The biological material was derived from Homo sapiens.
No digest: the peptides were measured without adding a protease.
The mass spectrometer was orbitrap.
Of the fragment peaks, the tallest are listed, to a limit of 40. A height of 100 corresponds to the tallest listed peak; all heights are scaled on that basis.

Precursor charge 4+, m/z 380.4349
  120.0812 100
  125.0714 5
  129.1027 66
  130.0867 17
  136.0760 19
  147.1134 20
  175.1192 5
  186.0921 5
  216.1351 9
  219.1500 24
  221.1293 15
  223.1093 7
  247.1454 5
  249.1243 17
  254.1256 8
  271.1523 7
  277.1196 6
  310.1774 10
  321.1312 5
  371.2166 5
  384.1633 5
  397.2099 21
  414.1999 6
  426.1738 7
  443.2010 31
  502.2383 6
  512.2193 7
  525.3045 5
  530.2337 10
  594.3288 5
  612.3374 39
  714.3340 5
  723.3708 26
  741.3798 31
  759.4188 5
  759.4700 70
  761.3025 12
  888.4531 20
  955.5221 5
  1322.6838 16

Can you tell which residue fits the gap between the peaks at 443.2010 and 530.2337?
Observed difference: 87.0327. Matching residue: serine (S). Residue mass: 87.0320.

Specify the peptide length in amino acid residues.
Peptide length = 13 residues.

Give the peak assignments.
  120.0812 imm F
  129.1027 y1-H2O
  612.3374 y5
  741.3798 y6
  443.2010 b4
  723.3708 y6-H2O
  397.2099 y3
  888.4531 y7
  147.1134 y1
  136.0760 imm Y
  130.0867 y1-NH3
  249.1243 int TF
  221.1293 int TF-CO
  310.1774 y2
  530.2337 b5
  216.1351 int SK
  254.1256 b2-NH3
  512.2193 b5-H2O
  271.1523 b2
  426.1738 b4-NH3
  502.2383 a5
  277.1196 int FE
  525.3045 y4
  594.3288 y5-H2O

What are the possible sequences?
NRGDSTFESKSYK
Match confidence: 0.99
Next best: none

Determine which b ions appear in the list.
b2, b4 and b5.

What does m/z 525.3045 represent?
The peak at m/z 525.3045 comes from y4, that is, the last 4 residues (KSYK), charge 1+.